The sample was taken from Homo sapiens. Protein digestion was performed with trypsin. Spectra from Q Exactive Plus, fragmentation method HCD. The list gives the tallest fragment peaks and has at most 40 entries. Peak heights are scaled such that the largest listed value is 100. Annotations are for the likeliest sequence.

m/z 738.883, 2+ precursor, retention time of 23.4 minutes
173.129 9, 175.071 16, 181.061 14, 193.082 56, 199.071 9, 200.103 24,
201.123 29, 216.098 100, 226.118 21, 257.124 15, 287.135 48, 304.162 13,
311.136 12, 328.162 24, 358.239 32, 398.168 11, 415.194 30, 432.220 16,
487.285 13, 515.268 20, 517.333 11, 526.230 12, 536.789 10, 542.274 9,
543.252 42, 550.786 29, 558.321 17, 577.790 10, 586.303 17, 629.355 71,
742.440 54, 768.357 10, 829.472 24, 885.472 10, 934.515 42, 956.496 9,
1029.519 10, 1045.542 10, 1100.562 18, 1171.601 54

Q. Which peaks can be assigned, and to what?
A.
* 173.129 = internal LS-CO
* 175.071 = y2-H2O+
* 193.082 = y2+
* 199.071 = b2-NH3+
* 200.103 = internal QA
* 201.123 = internal LS
* 216.098 = b2+
* 226.118 = internal QP
* 257.124 = internal QQ
* 287.135 = b3+
* 328.162 = internal QAQ
* 358.239 = internal PQK[Label:2H(4)]
* 398.168 = b4-NH3+
* 415.194 = b4+
* 487.285 = internal PQK[Label:2H(4)]E
* 515.268 = b9++
* 526.230 = b5-NH3+
* 542.274 = b10-NH3++
* 543.252 = b5+
* 550.786 = b10++
* 558.321 = internal PQK[Label:2H(4)]EA
* 577.790 = b11-NH3++
* 586.303 = b11++
* 629.355 = internal PQK[Label:2H(4)]EAA
* 768.357 = b7+
* 934.515 = y9+
* 1029.519 = b9+
* 1045.542 = y10-NH3+
* 1100.562 = b10+
* 1171.601 = b11+

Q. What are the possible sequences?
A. SQAQQPQK[Label:2H(4)]EAALSS
Match confidence: 0.99
Alternative assignments: -